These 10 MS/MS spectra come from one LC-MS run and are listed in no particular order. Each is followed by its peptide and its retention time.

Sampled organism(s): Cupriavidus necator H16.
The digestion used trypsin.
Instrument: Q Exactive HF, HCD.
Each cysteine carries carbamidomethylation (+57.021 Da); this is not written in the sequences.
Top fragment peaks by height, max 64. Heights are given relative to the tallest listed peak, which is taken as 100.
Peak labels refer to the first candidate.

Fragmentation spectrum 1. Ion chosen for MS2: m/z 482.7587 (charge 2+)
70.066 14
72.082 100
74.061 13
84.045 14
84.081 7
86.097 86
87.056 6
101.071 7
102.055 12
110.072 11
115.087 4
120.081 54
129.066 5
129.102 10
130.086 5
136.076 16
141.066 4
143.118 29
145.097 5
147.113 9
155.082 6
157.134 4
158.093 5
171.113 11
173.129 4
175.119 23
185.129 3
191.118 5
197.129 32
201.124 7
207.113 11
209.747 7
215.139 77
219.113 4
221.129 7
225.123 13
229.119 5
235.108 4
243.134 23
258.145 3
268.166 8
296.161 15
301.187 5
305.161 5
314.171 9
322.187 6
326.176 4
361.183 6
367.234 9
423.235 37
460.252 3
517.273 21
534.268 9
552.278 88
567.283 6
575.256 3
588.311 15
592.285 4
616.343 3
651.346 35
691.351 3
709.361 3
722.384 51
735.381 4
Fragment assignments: 175.119: y_1 +R | 322.187: y_2 +F | 423.235: y_3 +T | 552.278: y_4 +E | 651.346: y_5 +V | 326.176: y_5^2 | 722.384: y_6 +A | 243.134: b_2 +EL | 314.171: b_3 +A | 158.093: y_1-17 | 305.161: y_2-17 | 534.268: y_4-18 | 225.123: b_2-18 | 296.161: b_3-18 | 102.055: a_1 | 215.139: a_2 | 143.118: internal AV-28 | 157.134: internal LA-28 | 171.113: internal AV | 185.129: internal LA | 201.124: internal VE-28 | 229.119: internal VE | 72.082: imm. V | 74.061: imm. T | 84.045: imm. E-18 | 86.097: imm. L/I | 120.081: imm. F
Proposed peptides:
1. ELAVETFR	almost certain
tR = 36.2 min

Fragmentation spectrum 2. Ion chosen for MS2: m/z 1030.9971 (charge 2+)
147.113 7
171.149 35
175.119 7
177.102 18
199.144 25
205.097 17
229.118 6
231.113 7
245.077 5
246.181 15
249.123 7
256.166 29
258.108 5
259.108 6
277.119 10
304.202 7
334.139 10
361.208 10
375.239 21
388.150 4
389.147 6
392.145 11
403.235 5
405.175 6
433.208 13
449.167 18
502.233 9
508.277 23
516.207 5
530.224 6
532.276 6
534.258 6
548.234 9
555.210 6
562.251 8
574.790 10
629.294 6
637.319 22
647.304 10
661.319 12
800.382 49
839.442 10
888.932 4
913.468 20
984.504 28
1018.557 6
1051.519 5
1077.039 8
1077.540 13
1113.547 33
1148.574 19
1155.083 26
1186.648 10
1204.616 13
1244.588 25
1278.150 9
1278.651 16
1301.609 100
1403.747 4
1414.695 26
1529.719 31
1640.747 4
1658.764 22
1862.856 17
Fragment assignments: 147.113: y_1 +K | 246.181: y_2 +V | 361.208: y_3 +D | 508.277: y_4 +F | 637.319: y_5 +E | 800.382: y_6 +Y | 913.468: y_7 +I | 984.504: y_8 +A | 1113.547: y_9 +E | 1244.588: y_10 +M | 1301.609: y_11 +G | 1414.695: y_12 +L | 1529.719: y_13 +D | 1658.764: y_14 +E | 1862.856: y_16 +GF | 199.144: b_2 +VV | 256.166: b_3 +G | 403.235: b_4 +F | 532.276: b_5 +E | 647.304: b_6 +D | 1640.747: y_14-18 | 629.294: b_6-18 | 171.149: a_2 | 375.239: a_4 | 177.102: internal GF-28 | 205.097: internal GF | 229.118: internal DL | 245.077: internal ED | 249.123: internal FE-28 | 259.108: internal FE-18 | 277.119: internal FE | 334.139: internal GFE | 389.147: internal GMEA | 392.145: internal FED | 433.208: internal VGFE | 449.167: internal GFED | 555.210: internal YEFD
Proposed peptides:
1. VVGFEDLGMEAIYEFDVK	almost certain
tR = 69.1 min

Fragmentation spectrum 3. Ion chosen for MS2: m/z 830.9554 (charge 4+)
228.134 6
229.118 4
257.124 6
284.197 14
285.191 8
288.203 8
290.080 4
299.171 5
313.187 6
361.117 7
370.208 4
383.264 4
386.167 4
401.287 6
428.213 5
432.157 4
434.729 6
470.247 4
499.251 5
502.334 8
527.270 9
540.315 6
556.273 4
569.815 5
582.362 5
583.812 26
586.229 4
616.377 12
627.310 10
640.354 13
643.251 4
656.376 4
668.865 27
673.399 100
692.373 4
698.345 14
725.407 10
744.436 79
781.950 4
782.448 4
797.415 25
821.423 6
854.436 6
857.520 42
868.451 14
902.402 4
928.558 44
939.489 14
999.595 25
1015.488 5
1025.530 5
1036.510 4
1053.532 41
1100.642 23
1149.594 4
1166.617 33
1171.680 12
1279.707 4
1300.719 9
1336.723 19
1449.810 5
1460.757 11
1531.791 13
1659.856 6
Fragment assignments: 288.203: y_2 +LR | 401.287: y_3 +L | 502.334: y_4 +T | 616.377: y_5 +N | 673.399: y_6 +G | 744.436: y_7 +A | 857.520: y_8 +L | 928.558: y_9 +A | 999.595: y_10 +A | 1100.642: y_11 +T | 1171.680: y_12 +A | 1300.719: y_13 +E | 1460.757: y_14 +C | 1531.791: y_15 +A | 1659.856: y_16 +Q | 313.187: b_4 | 428.213: b_5 +D | 499.251: b_6 +A | 627.310: b_7 +Q | 698.345: b_8 +A | 797.415: b_9 +V | 868.451: b_10 +A | 939.489: b_11 +A | 1053.532: b_12 +N | 1166.617: b_13 +I | 1279.707: b_14 +I | 1336.723: b_15 +G | 1449.810: b_16 +L | 656.376: y_6-17 | 821.423: y_16-18^2 | 1036.510: b_12-17 | 1149.594: b_13-17 | 285.191: a_4 | 228.134: internal NI | 229.118: internal ID | 257.124: internal AAN | 284.197: internal IIG | 290.080: internal CE | 299.171: internal QAV | 361.117: internal ACE | 370.208: internal AQAV | 383.264: internal GLLV | 386.167: internal DAQA | 432.157: internal ACEA
Proposed peptides:
1. AAGIDAQAVAANIIGLLVQACEATAALAGNTLLR	almost certain
tR = 103.4 min

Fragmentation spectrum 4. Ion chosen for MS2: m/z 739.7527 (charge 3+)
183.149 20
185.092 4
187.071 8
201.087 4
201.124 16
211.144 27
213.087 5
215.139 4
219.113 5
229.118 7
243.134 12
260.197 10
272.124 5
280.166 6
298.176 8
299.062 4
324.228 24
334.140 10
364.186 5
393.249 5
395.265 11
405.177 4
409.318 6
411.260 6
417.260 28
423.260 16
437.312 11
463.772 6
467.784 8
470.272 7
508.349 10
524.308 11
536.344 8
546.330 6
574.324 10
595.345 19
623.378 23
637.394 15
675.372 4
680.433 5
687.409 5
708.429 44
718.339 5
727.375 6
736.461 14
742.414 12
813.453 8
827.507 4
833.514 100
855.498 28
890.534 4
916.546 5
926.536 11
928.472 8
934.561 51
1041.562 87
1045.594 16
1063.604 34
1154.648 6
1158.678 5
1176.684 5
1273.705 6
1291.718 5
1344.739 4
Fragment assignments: 260.197: y_2 +LK | 423.260: y_3 +Y | 536.344: y_4 +L | 623.378: y_5 +S | 736.461: y_6 +L | 833.514: y_7 +P | 417.260: y_7^2 | 934.561: y_8 +T | 467.784: y_8^2 | 1063.604: y_9 +E | 1176.684: y_10 +L | 1291.718: y_11 +D | 211.144: b_2 +IP | 324.228: b_3 +L | 437.312: b_4 +I | 508.349: b_5 +A | 637.394: b_6 +E | 708.429: b_7 +A | 855.498: b_8 +F | 926.536: b_9 +A | 1041.562: b_10 +D | 1154.648: b_11 +L | 916.546: y_8-18 | 1045.594: y_9-18 | 1158.678: y_10-18 | 1273.705: y_11-18 | 1344.739: y_12-18 | 183.149: a_2 | 409.318: a_4 | 680.433: a_7 | 827.507: a_8 | 187.071: internal AD | 201.087: internal AE | 201.124: internal LS | 215.139: internal LE-28 | 219.113: internal AF | 229.118: internal DL | 243.134: internal LE | 272.124: internal AEA | 280.166: internal PLS-18 | 298.176: internal PLS | 334.140: internal FAD | 364.186: internal SLY | 395.265: internal PLIA | 405.177: internal AFAD | 411.260: internal PLSL | 524.308: internal PLIAE | 574.324: internal PLSLY | 595.345: internal PLIAEA | 687.409: internal PLSLYL
Proposed peptides:
1. IPLIAEAFADLETPLSLYLK	almost certain
tR = 83.9 min

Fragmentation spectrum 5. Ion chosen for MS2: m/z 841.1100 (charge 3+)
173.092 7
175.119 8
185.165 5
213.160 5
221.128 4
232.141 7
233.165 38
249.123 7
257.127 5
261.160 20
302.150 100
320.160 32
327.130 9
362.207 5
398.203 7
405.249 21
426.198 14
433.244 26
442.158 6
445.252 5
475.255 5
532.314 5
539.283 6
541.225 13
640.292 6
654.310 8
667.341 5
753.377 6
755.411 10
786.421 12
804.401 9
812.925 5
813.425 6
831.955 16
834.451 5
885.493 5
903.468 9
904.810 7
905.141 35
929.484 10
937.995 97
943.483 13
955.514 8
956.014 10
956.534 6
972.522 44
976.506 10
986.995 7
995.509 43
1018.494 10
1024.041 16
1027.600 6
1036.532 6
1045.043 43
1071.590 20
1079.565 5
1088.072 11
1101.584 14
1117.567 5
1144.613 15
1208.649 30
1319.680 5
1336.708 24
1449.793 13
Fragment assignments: 175.119: y_1 +R | 232.141: y_2 +G | 445.252: y_4 +NV | 786.421: y_7 +NNL | 885.493: y_8 +V | 972.522: y_9 +S | 1071.590: y_10 +V | 1208.649: y_11 +H | 1336.708: y_12 +Q | 1449.793: y_13 +I | 831.955: y_15^2 +NV | 937.995: y_17^2 +PD | 995.509: y_18^2 +D | 1045.043: y_19^2 +V | 1101.584: y_20^2 +I | 173.092: b_2 +AT | 320.160: b_3 +F | 433.244: b_4 +I | 532.314: b_5 +V | 1319.680: y_12-17 | 929.484: y_17-17^2 | 986.995: y_18-17^2 | 1036.532: y_19-17^2 | 302.150: b_3-18 | 405.249: a_4 | 185.165: internal IV-28 | 213.160: internal IV | 221.128: internal TF-28 | 233.165: internal FI-28 | 249.123: internal TF | 261.160: internal FI | 327.130: internal PDN | 362.207: internal TFI | 426.198: internal PDNV | 442.158: internal DPDN | 475.255: internal FIVD | 539.283: internal PDNVI | 667.341: internal PDNVIQ
Proposed peptides:
1. ATFIVDPDNVIQHVSVNNLNVGR	almost certain
tR = 54.5 min

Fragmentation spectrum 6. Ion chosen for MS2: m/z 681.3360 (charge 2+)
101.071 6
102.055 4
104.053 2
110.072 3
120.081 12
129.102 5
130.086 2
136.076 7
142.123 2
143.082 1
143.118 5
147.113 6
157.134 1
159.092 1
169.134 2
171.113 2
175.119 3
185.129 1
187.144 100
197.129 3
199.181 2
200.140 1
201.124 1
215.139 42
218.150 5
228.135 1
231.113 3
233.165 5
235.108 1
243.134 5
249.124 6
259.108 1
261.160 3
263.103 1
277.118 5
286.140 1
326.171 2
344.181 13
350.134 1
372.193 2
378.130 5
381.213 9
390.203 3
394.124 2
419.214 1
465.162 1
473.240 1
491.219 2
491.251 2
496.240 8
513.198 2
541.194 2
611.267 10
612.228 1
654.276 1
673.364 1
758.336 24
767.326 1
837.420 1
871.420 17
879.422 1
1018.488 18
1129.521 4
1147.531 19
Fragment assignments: 147.113: y_1 +K | 218.150: y_2 +A | 381.213: y_3 +Y | 496.240: y_4 +D | 611.267: y_5 +D | 758.336: y_6 +F | 871.420: y_7 +L | 1018.488: y_8 +F | 1147.531: y_9 +E | 215.139: b_2 +TL | 344.181: b_3 +E | 491.251: b_4 +F | 129.102: y_1-18 | 130.086: y_1-17 | 200.140: y_2-18 | 201.124: y_2-17 | 1129.521: y_9-18 | 197.129: b_2-18 | 326.171: b_3-18 | 473.240: b_4-18 | 187.144: a_2 | 233.165: internal FL-28 | 235.108: internal YA | 243.134: internal LE | 249.124: internal EF-28 | 259.108: internal EF-18 | 261.160: internal FL | 263.103: internal FD | 277.118: internal EF | 350.134: internal DYA | 372.193: internal LEF-18 | 378.130: internal FDD | 390.203: internal LEF | 394.124: internal DDY | 465.162: internal DDYA | 541.194: internal FDDY | 102.055: imm. E | 120.081: imm. F | 136.076: imm. Y
Proposed peptides:
1. TLEFLFDDYAK	almost certain
tR = 57.4 min

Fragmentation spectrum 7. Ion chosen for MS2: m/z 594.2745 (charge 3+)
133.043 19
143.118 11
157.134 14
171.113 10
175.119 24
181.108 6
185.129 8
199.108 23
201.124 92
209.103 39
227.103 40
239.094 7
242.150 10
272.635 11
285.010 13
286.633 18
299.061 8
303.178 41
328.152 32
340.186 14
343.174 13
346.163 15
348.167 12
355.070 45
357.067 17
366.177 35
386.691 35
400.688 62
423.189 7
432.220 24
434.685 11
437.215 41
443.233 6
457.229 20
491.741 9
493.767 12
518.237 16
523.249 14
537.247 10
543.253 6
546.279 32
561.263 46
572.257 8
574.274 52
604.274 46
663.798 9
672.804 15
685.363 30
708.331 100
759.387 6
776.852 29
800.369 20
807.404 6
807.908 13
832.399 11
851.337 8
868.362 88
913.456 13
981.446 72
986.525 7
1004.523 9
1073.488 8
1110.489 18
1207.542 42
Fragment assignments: 175.119: y_1 +R | 303.178: y_2 +Q | 432.220: y_3 +E | 561.263: y_4 +E | 708.331: y_5 +F | 868.362: y_6 +C | 434.685: y_6^2 | 981.446: y_7 +L | 1110.489: y_8 +E | 1207.542: y_9 +P | 604.274: y_9^2 | 672.804: y_10^2 +H | 776.852: y_12^2 +HA | 518.237: y_12^3 | 366.177: b_3 +DIH | 437.215: b_4 +A | 574.274: b_5 +H | 800.369: b_7 +PE | 400.688: b_7^2 | 913.456: b_8 +L | 457.229: b_8^2 | 1073.488: b_9 +C | 537.247: b_9^2 | 543.253: y_4-18 | 851.337: y_6-17 | 663.798: y_10-18^2 | 348.167: b_3-18 | 201.124: a_2 | 546.279: a_5 | 181.108: internal HA-28 | 199.108: internal PE-28 | 209.103: internal HA | 227.103: internal PE | 340.186: internal PEL | 346.163: internal HAH | 133.043: imm. C(cam)
Proposed peptides:
1. DIHAHPELCFEEQR	almost certain
tR = 30.4 min

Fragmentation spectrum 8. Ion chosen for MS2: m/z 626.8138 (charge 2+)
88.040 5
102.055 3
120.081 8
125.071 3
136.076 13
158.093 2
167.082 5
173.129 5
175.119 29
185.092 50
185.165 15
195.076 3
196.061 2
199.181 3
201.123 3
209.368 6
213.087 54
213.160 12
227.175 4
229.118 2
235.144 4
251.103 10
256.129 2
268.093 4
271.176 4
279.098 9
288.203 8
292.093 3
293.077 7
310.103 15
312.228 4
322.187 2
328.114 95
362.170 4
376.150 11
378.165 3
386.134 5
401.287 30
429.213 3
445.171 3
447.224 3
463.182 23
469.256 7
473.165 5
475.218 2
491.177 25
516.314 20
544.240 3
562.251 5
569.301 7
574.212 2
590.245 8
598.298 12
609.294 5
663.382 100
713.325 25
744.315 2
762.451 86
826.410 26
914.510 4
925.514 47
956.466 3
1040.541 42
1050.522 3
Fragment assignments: 175.119: y_1 +R | 288.203: y_2 +L | 401.287: y_3 +I | 516.314: y_4 +D | 663.382: y_5 +F | 762.451: y_6 +V | 925.514: y_7 +Y | 1040.541: y_8 +D | 569.301: y_9^2 +P | 213.087: b_2 +DP | 328.114: b_3 +D | 491.177: b_4 +Y | 590.245: b_5 +V | 158.093: y_1-17 | 271.176: y_2-17 | 195.076: b_2-18 | 310.103: b_3-18 | 473.165: b_4-18 | 88.040: a_1 | 185.092: a_2 | 463.182: a_4 | 562.251: a_5 | 199.181: internal IL-28 | 201.123: internal DI-28 | 227.175: internal IL | 229.118: internal DI | 251.103: internal DY-28 | 279.098: internal DY | 362.170: internal VFD | 376.150: internal PDY | 378.165: internal DYV | 475.218: internal PDYV | 120.081: imm. F | 136.076: imm. Y
Proposed peptides:
1. DPDYVFDILR	almost certain
tR = 62.7 min

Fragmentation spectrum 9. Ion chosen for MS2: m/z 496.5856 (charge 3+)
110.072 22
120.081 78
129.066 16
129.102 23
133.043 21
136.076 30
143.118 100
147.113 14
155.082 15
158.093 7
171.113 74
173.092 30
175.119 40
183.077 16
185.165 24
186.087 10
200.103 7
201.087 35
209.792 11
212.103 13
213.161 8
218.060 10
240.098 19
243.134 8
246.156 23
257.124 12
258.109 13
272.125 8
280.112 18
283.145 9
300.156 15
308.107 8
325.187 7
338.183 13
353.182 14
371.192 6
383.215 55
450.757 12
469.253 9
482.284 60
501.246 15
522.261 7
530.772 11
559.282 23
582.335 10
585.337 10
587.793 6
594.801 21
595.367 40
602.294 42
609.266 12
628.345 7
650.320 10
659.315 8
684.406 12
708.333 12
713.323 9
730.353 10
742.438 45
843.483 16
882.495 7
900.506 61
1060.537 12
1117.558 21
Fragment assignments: 175.119: y_1 +R | 246.156: y_2 +A | 383.215: y_3 +H | 482.284: y_4 +V | 595.367: y_5 +I | 742.438: y_6 +F | 843.483: y_7 +T | 900.506: y_8 +G | 450.757: y_8^2 | 1060.537: y_9 +C | 530.772: y_9^2 | 1117.558: y_10 +G | 559.282: y_10^2 | 594.801: y_11^2 +A | 171.113: b_2 +VA | 300.156: b_3 +E | 371.192: b_4 +A | 158.093: y_1-17 | 882.495: y_8-18 | 522.261: y_9-17^2 | 650.320: y_12-18^2 | 353.182: b_4-18 | 143.118: a_2 | 129.066: internal AG | 173.092: internal AE-28 | 183.077: internal AE-18 | 185.165: internal IV-28 | 201.087: internal AE | 213.161: internal IV | 218.060: internal GC | 240.098: internal EAG-18 | 258.109: internal EAG | 272.125: internal AEA | 110.072: imm. H | 120.081: imm. F | 133.043: imm. C(cam)
Proposed peptides:
1. VAEAGCGTFIVHAR	almost certain
tR = 28.5 min

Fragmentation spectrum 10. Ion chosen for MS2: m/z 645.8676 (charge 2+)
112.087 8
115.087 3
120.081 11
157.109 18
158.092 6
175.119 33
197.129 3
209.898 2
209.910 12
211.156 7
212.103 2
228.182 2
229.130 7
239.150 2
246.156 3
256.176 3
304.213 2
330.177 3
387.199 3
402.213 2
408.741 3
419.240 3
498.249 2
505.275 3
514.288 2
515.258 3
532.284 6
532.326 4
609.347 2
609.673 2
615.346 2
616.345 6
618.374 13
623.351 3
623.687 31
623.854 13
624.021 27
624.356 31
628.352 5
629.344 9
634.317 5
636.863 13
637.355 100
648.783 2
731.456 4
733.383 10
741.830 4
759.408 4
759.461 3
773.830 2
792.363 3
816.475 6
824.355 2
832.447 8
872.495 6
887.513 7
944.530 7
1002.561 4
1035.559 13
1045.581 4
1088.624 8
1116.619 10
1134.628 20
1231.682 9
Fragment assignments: 175.119: y_1 +R | 246.156: y_2 +A | 532.284: y_6 | 759.408: y_8 +NI | 872.495: y_9 +I | 1035.559: y_10 +Y | 1134.628: y_11 +V | 256.176: b_2 +RV | 419.240: b_3 +Y | 532.326: b_4 +I | 816.475: b_7 +NIG | 408.741: b_7^2 | 887.513: b_8 +A | 944.530: b_9 +G | 1045.581: b_10 +T | 1116.619: b_11 +A | 157.109: y_1-18 | 158.092: y_1-17 | 229.130: y_2-17 | 330.177: y_3-17 | 387.199: y_4-17 | 515.258: y_6-17 | 239.150: b_2-17 | 402.213: b_3-17 | 628.352: b_5-18 | 629.344: b_5-17 | 514.288: b_10-18^2 | 228.182: a_2 | 1088.624: a_11 | 636.863: precursor-18^2 | 637.355: precursor-17^2 | 112.087: imm. R-17
Proposed peptides:
1. RVYINIGAGTAR	almost certain
tR = 28.5 min